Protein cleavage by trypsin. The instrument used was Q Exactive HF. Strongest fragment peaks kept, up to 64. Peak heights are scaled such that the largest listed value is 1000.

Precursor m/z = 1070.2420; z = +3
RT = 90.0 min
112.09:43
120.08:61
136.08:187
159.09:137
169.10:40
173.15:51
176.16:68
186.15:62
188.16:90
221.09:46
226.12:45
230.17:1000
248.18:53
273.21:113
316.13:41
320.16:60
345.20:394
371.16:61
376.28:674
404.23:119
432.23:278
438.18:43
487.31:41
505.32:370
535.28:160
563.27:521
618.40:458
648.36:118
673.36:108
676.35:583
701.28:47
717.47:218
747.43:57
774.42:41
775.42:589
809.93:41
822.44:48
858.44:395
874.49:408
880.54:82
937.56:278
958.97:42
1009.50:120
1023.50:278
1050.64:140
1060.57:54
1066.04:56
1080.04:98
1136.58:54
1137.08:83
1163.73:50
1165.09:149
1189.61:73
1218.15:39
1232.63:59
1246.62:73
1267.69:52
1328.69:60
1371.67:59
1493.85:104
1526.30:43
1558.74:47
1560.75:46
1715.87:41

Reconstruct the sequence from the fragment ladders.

The 3+ precursor ion, m/z 1070.2420, has neutral mass 3207.704 Da.

y ladder, read from the C-terminal end, beginning with water plus a proton (19.018):
y1 376.28: +357.26 = K(+229.16)
y2 505.32: +129.04 = E
y3 618.40: +113.08 = L/I
y4 717.47: +99.07 = V
y5 880.54: +163.07 = Y
y6 937.56: +57.02 = G
y7 1050.64: +113.08 = L/I
y8 1163.73: +113.09 = L/I
y 1493.85: +330.12 = residues left unassigned
Last y ion to MH+: 1714.86 = residues left unassigned

b series from the N-terminal end, starting value H+ (1.007):
b1 345.20: +344.19 = D with the terminal +229.16
b2 432.23: +87.03 = S
b3 563.27: +131.04 = M
b4 676.35: +113.08 = L/I
b5 775.42: +99.07 = V
b6 874.49: +99.07 = V
b7 1060.57: +186.08 = W
b8 1189.61: +129.04 = E
b 1715.87: +526.26 = residues left unassigned

Sequence with mass gaps: [TMT6plex]-DSMLVVWE<526.26><330.12>LLGYVLEK[TMT6plex]. L stands for leucine or isoleucine, which have the same mass.

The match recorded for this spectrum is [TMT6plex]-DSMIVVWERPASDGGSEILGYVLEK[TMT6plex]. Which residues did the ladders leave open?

- RPASD: calculated 526.250, observed 526.26
- GGSE: calculated 330.118, observed 330.12
The whole peptide comes to 3207.689 Da, against 3207.704 measured.

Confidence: very high, 99%
Fragment ions: 112.09 imm(R-NH3) | 136.08 imm(Y) | 159.09 imm(W) | 169.10 internal-PA | 221.09 internal-GY | 230.17 intact tag | 316.13 internal-WE | 320.16 internal-GYV | 345.20 b1 | 371.16 internal-PASD | 376.28 y1 | 404.23 a2 | 432.23 b2 | 487.31 y2-H2O | 505.32 y2 | 535.28 a3 | 563.27 b3 | 618.40 y3 | 648.36 a4 | 673.36 b9(2+) | 676.35 b4 | 717.47 y4 | 747.43 y12(2+) | 775.42 b5 | 858.44 b13(2+) | 874.49 b6 | 880.54 y5 | 937.56 y6 | 958.97 b16(2+) | 1023.50 b17(2+) | 1050.64 y7 | 1060.57 b7 | 1080.04 b18(2+) | 1136.58 b19(2+) | 1137.08 b19(2+) M+1 | 1163.73 y8 | 1165.09 b20(2+) | 1189.61 b8 | 1246.62 b21(2+) | 1328.69 b9-NH3 | 1493.85 y12 | 1715.87 b13